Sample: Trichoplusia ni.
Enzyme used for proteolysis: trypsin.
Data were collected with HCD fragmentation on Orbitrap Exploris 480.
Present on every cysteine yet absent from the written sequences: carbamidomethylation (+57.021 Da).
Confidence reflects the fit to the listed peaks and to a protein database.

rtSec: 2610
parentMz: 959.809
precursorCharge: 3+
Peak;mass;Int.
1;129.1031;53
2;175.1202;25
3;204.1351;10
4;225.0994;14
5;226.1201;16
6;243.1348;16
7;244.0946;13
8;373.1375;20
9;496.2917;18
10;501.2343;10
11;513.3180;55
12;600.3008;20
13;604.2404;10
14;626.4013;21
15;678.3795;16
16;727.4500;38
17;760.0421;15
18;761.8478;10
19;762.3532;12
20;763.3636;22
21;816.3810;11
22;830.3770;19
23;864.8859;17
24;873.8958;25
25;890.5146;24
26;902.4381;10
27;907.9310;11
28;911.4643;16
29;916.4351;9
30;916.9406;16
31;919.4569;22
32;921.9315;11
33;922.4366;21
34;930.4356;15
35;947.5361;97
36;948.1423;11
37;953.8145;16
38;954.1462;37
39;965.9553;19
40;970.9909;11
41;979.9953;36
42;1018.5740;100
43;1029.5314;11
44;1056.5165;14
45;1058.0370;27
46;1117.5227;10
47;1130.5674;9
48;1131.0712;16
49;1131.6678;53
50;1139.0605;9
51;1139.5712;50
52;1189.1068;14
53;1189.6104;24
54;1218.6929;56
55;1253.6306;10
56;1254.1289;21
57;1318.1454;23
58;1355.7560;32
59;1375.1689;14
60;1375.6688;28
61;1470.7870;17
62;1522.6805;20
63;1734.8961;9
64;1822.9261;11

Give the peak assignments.
175.1202 -> y1+ +R; 513.3180 -> y4+ +PLQ; 626.4013 -> y5+ +L; 727.4500 -> y6+ +T; 890.5146 -> y7+ +Y; 947.5361 -> y8+ +G; 1018.5740 -> y9+ +A; 1131.6678 -> y10+ +L; 1218.6929 -> y11+ +S; 1355.7560 -> y12+ +H; 678.3795 -> y12++; 1470.7870 -> y13+ +D; 1734.8961 -> y15+ +TY; 911.4643 -> y16++ +S; 979.9953 -> y17++ +H; 1029.5314 -> y18++ +V; 1058.0370 -> y19++ +G; 1139.5712 -> y20++ +Y; 1189.1068 -> y21++ +V; 1253.6306 -> y22++ +E; 1318.1454 -> y23++ +E; 1375.1689 -> y24++ +N; 501.2343 -> b4+; 600.3008 -> b5+ +V; 763.3636 -> b6+ +Y; 919.4569 -> b8+ +GV; 1056.5165 -> b9+ +H; 1522.6805 -> b13+; 761.8478 -> b13++; 830.3770 -> b14++ +H; 873.8958 -> b15++ +S; 930.4356 -> b16++ +L; 965.9553 -> b17++ +A; 496.2917 -> y4-NH3+; 970.9909 -> y17-H2O++; 1130.5674 -> y20-H2O++; 1131.0712 -> y20-NH3++; 226.1201 -> b2-NH3+; 902.4381 -> b8-NH3+; 864.8859 -> b15-H2O++; 921.9315 -> b16-NH3++; 1117.5227 -> b20-H2O++; 953.8145 -> precursor-H2O+++; 954.1462 -> precursor-NH3+++; 225.0994 -> HS internal; 244.0946 -> NE internal; 373.1375 -> NEE internal; 762.3532 -> b13++ M+1; 922.4366 -> b16-NH3++ M+1; 1189.6104 -> y21++ M+1; 1254.1289 -> y22++ M+1; 1375.6688 -> y24++ M+1

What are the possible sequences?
{"KNEEVYGVHSTYDHSLAGYTLPLQR": "confident, 99%"}

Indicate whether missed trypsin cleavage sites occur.
1 skipped, after K1.

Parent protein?
Ataxin-2-like protein (LOC113495904, A0A7E5VQT9), residues 185 to 209.

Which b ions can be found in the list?
b4, b5, b6, b8, b9, b13, b14, b15, b16 and b17.